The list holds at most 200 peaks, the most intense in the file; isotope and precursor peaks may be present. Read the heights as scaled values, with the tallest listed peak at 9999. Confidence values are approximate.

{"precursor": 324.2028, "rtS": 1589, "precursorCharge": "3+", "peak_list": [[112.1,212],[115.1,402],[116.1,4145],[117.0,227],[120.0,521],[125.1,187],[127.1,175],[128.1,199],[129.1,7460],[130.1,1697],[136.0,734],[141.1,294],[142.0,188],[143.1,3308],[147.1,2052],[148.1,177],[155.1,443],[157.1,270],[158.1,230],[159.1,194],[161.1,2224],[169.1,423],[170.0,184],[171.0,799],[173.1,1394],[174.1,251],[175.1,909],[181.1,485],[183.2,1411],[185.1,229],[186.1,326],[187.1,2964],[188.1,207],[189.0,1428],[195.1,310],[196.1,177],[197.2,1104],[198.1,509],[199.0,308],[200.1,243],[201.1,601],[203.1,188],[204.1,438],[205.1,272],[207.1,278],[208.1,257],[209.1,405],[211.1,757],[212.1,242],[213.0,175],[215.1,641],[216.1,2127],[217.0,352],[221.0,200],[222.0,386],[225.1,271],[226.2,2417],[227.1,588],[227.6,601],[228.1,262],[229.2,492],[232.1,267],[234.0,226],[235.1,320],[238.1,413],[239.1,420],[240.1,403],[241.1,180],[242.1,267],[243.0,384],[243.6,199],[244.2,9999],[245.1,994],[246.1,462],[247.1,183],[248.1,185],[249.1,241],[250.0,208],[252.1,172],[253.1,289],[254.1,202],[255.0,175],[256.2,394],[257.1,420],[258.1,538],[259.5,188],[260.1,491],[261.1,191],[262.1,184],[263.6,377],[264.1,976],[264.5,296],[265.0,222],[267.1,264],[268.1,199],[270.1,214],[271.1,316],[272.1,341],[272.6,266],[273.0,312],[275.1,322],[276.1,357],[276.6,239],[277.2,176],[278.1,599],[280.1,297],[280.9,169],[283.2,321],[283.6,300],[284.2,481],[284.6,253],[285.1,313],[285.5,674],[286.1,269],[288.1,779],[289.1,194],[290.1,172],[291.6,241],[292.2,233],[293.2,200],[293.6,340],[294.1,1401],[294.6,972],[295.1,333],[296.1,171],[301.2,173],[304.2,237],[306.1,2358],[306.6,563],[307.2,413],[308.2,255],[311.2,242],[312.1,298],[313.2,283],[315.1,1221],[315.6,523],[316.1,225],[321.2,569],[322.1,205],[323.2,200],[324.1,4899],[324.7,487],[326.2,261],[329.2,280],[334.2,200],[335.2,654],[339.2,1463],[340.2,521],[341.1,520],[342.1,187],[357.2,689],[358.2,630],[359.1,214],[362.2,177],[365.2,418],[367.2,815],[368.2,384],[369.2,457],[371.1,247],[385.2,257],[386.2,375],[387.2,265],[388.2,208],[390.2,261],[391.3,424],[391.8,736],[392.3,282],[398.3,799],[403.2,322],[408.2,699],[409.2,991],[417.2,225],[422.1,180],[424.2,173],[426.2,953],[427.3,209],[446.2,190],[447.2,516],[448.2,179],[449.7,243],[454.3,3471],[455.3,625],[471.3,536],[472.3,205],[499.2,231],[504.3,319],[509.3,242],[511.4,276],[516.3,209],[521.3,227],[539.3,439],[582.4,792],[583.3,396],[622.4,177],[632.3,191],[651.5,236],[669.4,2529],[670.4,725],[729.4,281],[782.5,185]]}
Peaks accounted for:
* 147.1 = y1 +K
* 244.2 = y2 +P
* 357.2 = y3 +I
* 454.3 = y4 +P
* 582.4 = y5 +K
* 669.4 = y6 +S
* 189.0 = b2 +ST
* 129.1 = y1-H2O
* 226.2 = y2-H2O
* 339.2 = y3-H2O
* 161.1 = a2
* 455.3 = y4 isotope
* 583.3 = y5 isotope
* 670.4 = y6 isotope
Proposed peptide: STLSKPIPK
Confidence: almost certain, 99%
Molecular formula: C44H79N11O13
Calculated mass: 969.5859 Da
Precursor error: +0.7 ppm
Intensity explained: 29%
Bond coverage: 7 of 8
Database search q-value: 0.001
Neutral mass: 969.587 Da

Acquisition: Sample organism: Homo sapiens. Digestion protease: trypsin. Spectra were recorded on Orbitrap Fusion Lumos using HCD fragmentation. Expect fragment mass errors of up to 0.5 m/z.